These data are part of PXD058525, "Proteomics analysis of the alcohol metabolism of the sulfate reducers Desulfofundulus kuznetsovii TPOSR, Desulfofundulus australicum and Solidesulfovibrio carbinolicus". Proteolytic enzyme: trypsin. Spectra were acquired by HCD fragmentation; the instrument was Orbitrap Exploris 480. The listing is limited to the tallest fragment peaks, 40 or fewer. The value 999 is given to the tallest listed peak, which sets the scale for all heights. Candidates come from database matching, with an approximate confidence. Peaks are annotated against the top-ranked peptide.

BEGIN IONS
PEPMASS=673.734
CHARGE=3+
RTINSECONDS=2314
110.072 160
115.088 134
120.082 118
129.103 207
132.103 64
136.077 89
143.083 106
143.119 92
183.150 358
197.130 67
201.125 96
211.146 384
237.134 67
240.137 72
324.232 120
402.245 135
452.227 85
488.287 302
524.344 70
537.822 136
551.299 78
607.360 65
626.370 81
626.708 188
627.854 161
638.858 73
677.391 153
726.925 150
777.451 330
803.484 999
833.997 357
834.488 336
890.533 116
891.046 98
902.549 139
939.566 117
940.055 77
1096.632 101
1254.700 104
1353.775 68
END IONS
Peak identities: 803.484 (y_7), 211.146 (internal PL), 183.150 (internal PL-CO), 833.997 (y_16 2+), 777.451 (y_15 2+), 627.854 (y_12 2+), 110.072 (Imm-H), 677.391 (y_13 2+), 726.925 (y_14 2+), 902.549 (y_8), 402.245 (y_7 2+), 115.088 (a_2), 324.232 (internal PLL), 890.533 (y_17 2+), 143.083 (b_2), 1254.700 (y_12), 1096.632 (y_10), 201.125 (internal TV), 136.077 (Imm-Y), 240.137 (b_3), 1353.775 (y_13), 237.134 (internal HV), 197.130 (internal VP), 607.360 (y_5)
Interpretation: AAPLLTVVSAGHVPVYVLGR
Certainty: 99%
PTMs: none
Monoisotopic mass: 2018.1677 Da
Bonds covered: 11 of 19
From protein: Histidine kinase (C3Y92_03265, A0A4P6HGU1)
Precursor neutral mass: 2018.180 Da
Order not fixed by the main ion series: S9-A10, G11-H12, P14-V15, Y16-R20